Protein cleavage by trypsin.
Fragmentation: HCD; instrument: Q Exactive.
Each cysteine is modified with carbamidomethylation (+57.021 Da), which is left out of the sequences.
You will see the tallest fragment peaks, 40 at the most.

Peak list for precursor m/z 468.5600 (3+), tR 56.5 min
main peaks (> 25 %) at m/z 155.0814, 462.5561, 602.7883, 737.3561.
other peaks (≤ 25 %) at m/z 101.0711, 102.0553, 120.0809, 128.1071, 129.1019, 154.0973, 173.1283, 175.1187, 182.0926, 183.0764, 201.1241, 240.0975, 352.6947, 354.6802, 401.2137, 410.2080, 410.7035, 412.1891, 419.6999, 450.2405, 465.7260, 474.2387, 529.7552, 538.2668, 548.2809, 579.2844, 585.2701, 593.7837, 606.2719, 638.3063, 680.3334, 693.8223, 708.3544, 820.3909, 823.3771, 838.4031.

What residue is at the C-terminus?
R (arginine).

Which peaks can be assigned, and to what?
175.1187: y1; 401.2137: y3; 548.2809: y4; 352.6947: y5^2; 410.2080: y6^2; 474.2387: y7^2; 538.2668: y8^2; 602.7883: y9^2; 638.3063: y10^2; 465.7260: y7-NH3^2; 529.7552: y8-NH3^2; 593.7837: y9-H2O^2; 182.0926: b2-H2O; 183.0764: b2-NH3; 606.2719: b10-H2O^2; 101.0711: a1; 462.5561: p-H2O^3; 102.0553: Imm-E; 120.0809: Imm-F

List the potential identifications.
QAEQQDRFPER (99%)
Likely co-fragmented peptide: VTGTEQFR [z=2] - 201.1241: b2; 579.2844: y4; 680.3334: y5; 737.3561: y6; 838.4031: y7